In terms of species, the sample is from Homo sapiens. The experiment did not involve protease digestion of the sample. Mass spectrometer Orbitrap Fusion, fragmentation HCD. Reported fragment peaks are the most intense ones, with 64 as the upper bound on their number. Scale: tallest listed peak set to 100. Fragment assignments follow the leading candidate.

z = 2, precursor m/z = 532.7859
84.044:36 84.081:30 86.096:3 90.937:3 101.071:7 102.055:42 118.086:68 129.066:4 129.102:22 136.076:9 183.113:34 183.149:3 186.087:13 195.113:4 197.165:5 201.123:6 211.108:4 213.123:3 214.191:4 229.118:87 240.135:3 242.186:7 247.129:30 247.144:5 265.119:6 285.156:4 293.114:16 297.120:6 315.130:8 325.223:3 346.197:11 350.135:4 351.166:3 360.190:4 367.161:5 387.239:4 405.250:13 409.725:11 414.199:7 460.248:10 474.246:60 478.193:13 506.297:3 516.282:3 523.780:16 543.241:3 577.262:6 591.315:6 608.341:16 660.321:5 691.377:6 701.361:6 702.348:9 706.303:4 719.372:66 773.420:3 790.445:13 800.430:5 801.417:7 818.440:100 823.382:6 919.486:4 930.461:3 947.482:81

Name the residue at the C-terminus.
V, that is, valine.

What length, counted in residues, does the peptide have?
Its length is 9 residues.

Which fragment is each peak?
84.044 -> immonium E-18; 84.081 -> immonium K-17; 86.096 -> immonium L/I; 101.071 -> immonium Q; 102.055 -> immonium E; 118.086 -> y_1; 136.076 -> immonium Y; 186.087 -> int(GQ); 214.191 -> a_2; 229.118 -> y_2-18; 242.186 -> b_2; 247.129 -> y_2; 265.119 -> int(YE-28); 285.156 -> int(GQV); 293.114 -> int(YE); 297.120 -> int(EGQ-18); 315.130 -> int(EGQ); 346.197 -> y_3; 350.135 -> int(YEG); 360.190 -> b_6(2+); 387.239 -> b_3-18; 405.250 -> b_3; 409.725 -> b_7(2+); 414.199 -> int(EGQV); 474.246 -> b_8(2+); 478.193 -> int(YEGQ); 516.282 -> b_4-18; 523.780 -> precursor-18(2+); 591.315 -> b_5; 660.321 -> y_6; 691.377 -> a_6; 701.361 -> b_6-18; 702.348 -> b_6-17; 719.372 -> b_6; 790.445 -> a_7; 800.430 -> b_7-18; 801.417 -> b_7-17; 818.440 -> b_7; 823.382 -> y_7; 919.486 -> a_8; 930.461 -> b_8-17; 947.482 -> b_8

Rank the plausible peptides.
* KIYEGQVEV (99%)

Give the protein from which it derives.
Large ribosomal subunit protein uL18 (RPL5, P46777), residues 117 to 125.